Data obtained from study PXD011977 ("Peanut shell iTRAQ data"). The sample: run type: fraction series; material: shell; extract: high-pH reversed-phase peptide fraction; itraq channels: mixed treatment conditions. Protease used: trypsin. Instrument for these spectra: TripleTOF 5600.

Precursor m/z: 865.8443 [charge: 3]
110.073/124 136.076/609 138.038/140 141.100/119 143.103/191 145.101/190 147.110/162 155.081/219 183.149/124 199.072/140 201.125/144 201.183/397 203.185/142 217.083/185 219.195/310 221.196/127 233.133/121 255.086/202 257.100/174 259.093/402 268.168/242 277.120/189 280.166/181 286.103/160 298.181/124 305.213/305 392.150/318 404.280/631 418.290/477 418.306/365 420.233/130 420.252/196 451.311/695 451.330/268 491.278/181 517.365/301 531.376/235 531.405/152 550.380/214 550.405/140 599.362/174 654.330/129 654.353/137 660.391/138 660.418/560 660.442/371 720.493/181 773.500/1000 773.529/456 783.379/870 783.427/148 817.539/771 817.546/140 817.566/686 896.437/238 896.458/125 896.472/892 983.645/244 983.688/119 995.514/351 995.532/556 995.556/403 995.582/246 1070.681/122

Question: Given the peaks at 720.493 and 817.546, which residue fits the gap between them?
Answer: Delta = 97.053; match: proline (P) (residue mass 97.053).

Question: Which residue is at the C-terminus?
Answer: K, lysine.

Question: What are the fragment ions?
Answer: 773.500 b4; 451.311 y1; 136.076 immonium Y; 660.418 b3; 418.290 b1; 983.645 b6; 531.376 b2; 550.380 y2; 720.493 y4; 817.546 y5; 1070.681 b7

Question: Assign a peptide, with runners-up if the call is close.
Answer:
1. [+304.2054]-LIELPLSESEYSLPGLVK[+304.2054] (very strong)

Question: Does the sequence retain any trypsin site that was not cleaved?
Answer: Count: 0.